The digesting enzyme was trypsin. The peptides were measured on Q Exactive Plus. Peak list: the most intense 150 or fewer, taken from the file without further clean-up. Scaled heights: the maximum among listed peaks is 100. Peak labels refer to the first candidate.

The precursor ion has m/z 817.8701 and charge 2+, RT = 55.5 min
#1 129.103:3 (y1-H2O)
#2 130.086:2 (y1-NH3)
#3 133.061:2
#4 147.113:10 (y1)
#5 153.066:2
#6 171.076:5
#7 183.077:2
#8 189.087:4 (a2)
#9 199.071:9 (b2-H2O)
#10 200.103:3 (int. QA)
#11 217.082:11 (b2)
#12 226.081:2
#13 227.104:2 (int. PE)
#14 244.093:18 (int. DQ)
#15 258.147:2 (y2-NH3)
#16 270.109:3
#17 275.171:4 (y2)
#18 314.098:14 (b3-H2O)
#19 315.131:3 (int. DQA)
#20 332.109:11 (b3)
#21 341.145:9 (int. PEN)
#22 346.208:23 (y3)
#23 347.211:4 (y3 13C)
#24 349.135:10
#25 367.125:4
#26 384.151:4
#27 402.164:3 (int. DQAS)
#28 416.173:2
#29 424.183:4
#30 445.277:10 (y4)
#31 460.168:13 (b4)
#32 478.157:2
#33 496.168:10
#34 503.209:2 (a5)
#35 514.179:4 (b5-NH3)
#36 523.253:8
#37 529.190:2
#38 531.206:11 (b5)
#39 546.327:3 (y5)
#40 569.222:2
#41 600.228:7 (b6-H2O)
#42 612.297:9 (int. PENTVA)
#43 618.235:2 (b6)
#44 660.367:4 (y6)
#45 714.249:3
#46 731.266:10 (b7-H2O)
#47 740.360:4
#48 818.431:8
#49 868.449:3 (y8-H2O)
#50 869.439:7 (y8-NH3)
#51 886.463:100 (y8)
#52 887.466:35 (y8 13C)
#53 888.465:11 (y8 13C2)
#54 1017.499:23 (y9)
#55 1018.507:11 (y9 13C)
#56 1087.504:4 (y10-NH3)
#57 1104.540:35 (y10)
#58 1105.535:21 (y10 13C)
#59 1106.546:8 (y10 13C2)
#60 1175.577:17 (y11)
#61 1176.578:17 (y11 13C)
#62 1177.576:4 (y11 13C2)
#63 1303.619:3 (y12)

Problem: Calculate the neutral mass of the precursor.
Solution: The m/z less the proton mass (1.00728), all multiplied by 2, is 1633.726 Da.

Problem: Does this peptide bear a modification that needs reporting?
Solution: Yes, it is modified: deamidation on N1.

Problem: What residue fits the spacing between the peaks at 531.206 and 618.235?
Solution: The gap amounts to 87.029; the matching residue is serine (S) at residue mass 87.032.

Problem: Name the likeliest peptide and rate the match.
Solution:
1. N[+0.9840]TDQASMPENTVAQK, 99%

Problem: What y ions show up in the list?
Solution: y1, y2, y3, y4, y5, y6, y8, y9, y10, y11 and y12.

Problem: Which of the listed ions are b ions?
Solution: b2, b3, b4, b5 and b6.

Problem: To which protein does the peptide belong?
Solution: Myosin-10 (Myh10, Q61879), residues 366 to 380.

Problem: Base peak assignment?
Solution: mz=886.463; ion=y8; description=the last 8 residues (PENTVAQK), charge 1+